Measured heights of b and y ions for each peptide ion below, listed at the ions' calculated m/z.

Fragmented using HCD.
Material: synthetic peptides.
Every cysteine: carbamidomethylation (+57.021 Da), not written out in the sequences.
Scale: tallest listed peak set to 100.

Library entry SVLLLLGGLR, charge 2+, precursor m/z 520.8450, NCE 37
175.119: 19 "y1"
187.108: 68 "b2"
288.203: 2 "y2"
300.192: 55 "b3"
345.224: 6 "y3"
402.246: 62 "y4"
413.276: 12 "b4"
515.330: 71 "y5"
526.360: 2 "b5"
628.414: 100 "y6"
741.498: 75 "y7"
854.582: 69 "y8"

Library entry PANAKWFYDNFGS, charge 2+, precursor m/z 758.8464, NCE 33
106.050: 12 "y1"
163.071: 21 "y2"
169.097: 71 "b2"
283.140: 100 "b3"
310.140: 27 "y3"
354.177: 79 "b4"
408.214: 6 "b7^2"
424.183: 3 "y4"
482.272: 48 "b5"
489.745: 8 "b8^2"
547.259: 46 "b9^2"
582.261: 6 "y9^2"
604.280: 26 "b10^2"
668.352: 33 "b6"
677.814: 7 "b11^2"
702.273: 3 "y6"
706.325: 3 "b12^2"
815.420: 33 "b7"
849.341: 2 "y7"
978.483: 19 "b8"
1035.421: 2 "y8"
1093.510: 23 "b9"
1163.516: 7 "y9"
1207.553: 27 "b10"
1234.553: 2 "y10"
1348.596: 4 "y11"
1419.633: 4 "y12"

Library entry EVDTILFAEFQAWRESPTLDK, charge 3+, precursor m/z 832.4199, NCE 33
147.113: 26 "y1"
229.118: 23 "b2"
262.140: 24 "y2"
344.145: 6 "b3"
375.224: 12 "y3"
445.193: 20 "b4"
558.277: 4 "b5"
573.324: 29 "y5"
660.356: 6 "y6"
665.841: 7 "y11^2"
671.361: 6 "b6"
739.375: 18 "y12^2"
789.399: 5 "y7"
803.897: 24 "y13^2"
839.415: 63 "y14^2"
912.949: 83 "y15^2"
945.500: 11 "y8"
969.491: 100 "y16^2"
1026.033: 16 "y17^2"
1076.557: 15 "y18^2"
1131.579: 13 "y9"
1134.071: 24 "y19^2"
1202.616: 21 "y10"

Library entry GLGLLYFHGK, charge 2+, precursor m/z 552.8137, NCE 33
147.113: 12 "y1"
171.113: 52 "b2"
204.134: 23 "y2"
228.134: 76 "b3"
341.193: 46 "y3"
341.218: 7 "b4"
382.708: 13 "y6^2"
439.250: 5 "y7^2"
454.302: 2 "b5"
467.761: 20 "y8^2"
488.262: 38 "y4"
524.303: 8 "y9^2"
651.325: 85 "y5"
764.409: 100 "y6"
877.493: 13 "y7"
901.493: 4 "b8"
934.515: 85 "y8"

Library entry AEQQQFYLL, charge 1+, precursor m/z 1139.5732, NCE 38
201.087: 100 "b2"
245.186: 9 "y2"
329.146: 99 "b3"
457.204: 41 "b4"
585.263: 19 "b5"

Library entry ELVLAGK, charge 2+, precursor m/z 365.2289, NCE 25
147.113: 9 "y1"
194.631: 2 "y4^2"
204.134: 49 "y2"
243.134: 11 "b2"
244.166: 20 "y5^2"
275.171: 100 "y3"
300.708: 1 "y6^2"
342.202: 1 "b3"
388.255: 91 "y4"
455.286: 1 "b4"
487.324: 47 "y5"
600.408: 2 "y6"

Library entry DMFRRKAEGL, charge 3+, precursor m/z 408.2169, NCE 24
132.102: 26 "y1"
189.123: 13 "y2"
247.075: 1 "b2"
353.676: 2 "b5^2"
417.724: 2 "b6^2"
453.242: 4 "b7^2"
488.788: 12 "y8^2"
517.764: 39 "b8^2"
546.274: 100 "b9^2"
554.308: 2 "y9^2"

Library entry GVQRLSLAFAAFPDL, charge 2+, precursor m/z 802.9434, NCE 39
132.102: 5 "y1"
157.097: 2 "b2"
247.129: 22 "y2"
285.156: 3 "b3"
344.182: 100 "y3"
377.732: 1 "b7^2"
413.251: 7 "b8^2"
441.257: 12 "b4"
486.785: 2 "b9^2"
491.250: 10 "y4"
522.303: 1 "b10^2"
554.341: 3 "b5"
631.356: 1 "b12^2"
641.373: 6 "b6"
754.457: 9 "b7"
825.494: 34 "b8"
972.562: 19 "b9"
1043.600: 20 "b10"
1114.637: 35 "b11"
1261.705: 14 "b12"

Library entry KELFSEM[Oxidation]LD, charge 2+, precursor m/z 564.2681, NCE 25
134.045: 22 "y1"
247.129: 58 "y2"
258.145: 6 "b2"
367.690: 2 "b6^2"
371.229: 29 "b3"
394.164: 19 "y3"
441.207: 71 "b7^2"
497.749: 17 "b8^2"
518.297: 49 "b4"
605.329: 12 "b5"
610.239: 19 "y5"
734.372: 24 "b6"
757.307: 12 "y6"
870.391: 4 "y7"
881.407: 100 "b7"
994.491: 18 "b8"

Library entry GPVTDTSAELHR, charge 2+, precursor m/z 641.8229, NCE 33
155.081: 99 "b2"
175.119: 23 "y1"
254.150: 27 "b3"
312.178: 13 "y2"
355.198: 17 "b4"
407.214: 3 "y7^2"
425.262: 10 "y3"
470.225: 8 "b5"
515.252: 17 "y9^2"
554.305: 11 "y4"
564.786: 3 "y10^2"
571.272: 6 "b6"
625.342: 15 "y5"
658.304: 3 "b7"
712.374: 35 "y6"
813.421: 51 "y7"
928.448: 48 "y8"
1029.496: 100 "y9"
1108.527: 3 "b11"
1128.564: 21 "y10"

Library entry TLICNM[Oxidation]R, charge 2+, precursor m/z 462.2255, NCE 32
175.119: 7 "y1"
215.139: 68 "b2"
298.618: 5 "y4^2"
322.154: 3 "y2"
328.223: 3 "b3"
355.160: 15 "y5^2"
411.702: 2 "y6^2"
436.197: 19 "y3"
596.228: 97 "y4"
709.312: 100 "y5"
822.396: 4 "y6"

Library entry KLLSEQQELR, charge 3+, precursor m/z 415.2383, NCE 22
175.119: 21 "y1"
221.655: 1 "b4^2"
242.186: 9 "b2"
273.156: 7 "y4^2"
286.176: 3 "b5^2"
288.203: 46 "y2"
337.185: 11 "y5^2"
350.205: 12 "b6^2"
355.270: 47 "b3"
414.235: 4 "b7^2"
417.246: 91 "y3"
442.302: 21 "b4"
445.222: 7 "y7^2"
478.756: 1 "b8^2"
501.764: 2 "y8^2"
545.304: 100 "y4"
558.306: 1 "y9^2"
571.345: 50 "b5"
673.363: 14 "y5"
699.404: 19 "b6"
802.405: 1 "y6"
827.462: 4 "b7"
889.437: 1 "y7"
956.505: 1 "b8"